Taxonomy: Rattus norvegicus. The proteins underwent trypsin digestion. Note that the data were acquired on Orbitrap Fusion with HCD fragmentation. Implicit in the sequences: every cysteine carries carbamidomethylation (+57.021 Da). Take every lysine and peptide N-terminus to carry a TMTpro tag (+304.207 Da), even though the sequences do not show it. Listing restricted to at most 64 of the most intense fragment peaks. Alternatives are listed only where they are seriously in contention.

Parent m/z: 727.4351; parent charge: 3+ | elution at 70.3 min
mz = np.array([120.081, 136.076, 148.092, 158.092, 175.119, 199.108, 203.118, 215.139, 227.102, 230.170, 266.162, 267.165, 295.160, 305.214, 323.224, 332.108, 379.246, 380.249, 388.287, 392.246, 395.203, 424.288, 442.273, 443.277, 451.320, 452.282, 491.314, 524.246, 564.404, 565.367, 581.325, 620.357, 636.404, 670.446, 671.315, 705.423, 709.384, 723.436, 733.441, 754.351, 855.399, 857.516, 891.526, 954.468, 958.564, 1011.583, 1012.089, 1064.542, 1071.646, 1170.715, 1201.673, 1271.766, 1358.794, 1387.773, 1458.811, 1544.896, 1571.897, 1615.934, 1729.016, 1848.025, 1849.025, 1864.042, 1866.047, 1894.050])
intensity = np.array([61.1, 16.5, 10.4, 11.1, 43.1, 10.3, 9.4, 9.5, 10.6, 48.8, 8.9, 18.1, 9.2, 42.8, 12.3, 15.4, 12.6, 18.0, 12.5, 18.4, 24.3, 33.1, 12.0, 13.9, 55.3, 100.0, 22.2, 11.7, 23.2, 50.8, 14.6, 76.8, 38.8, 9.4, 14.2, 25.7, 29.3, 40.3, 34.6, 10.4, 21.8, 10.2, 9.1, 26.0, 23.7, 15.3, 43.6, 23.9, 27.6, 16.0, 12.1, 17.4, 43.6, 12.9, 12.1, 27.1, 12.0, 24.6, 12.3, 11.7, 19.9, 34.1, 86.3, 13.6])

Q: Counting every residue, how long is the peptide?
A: 14 residues.

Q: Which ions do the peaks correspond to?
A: y1 +R 175.119, y4 +SKY 857.516, y5 +T 958.564, y6 +L 1071.646, y7 +V 1170.715, y8 +T 1271.766, y9 +S 1358.794, y11 +SV 1544.896, y12 +A 1615.934, y13 +L 1729.016, b1 +F 452.282, b2 +L 565.367, b3 +A 636.404, b4 +S 723.436, y1-NH3 158.092, b4-H2O 705.423, b6-H2O 891.526, a1 424.288, imm. F 120.081, imm. Y 136.076, cleaved tag 305.214

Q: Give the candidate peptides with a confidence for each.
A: FLASVSTVLTSKYR
Certainty: 99%
Lower-ranked matches: -

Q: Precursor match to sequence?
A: Taking 727.4360 as the calculated m/z, the error equals -1.2 ppm.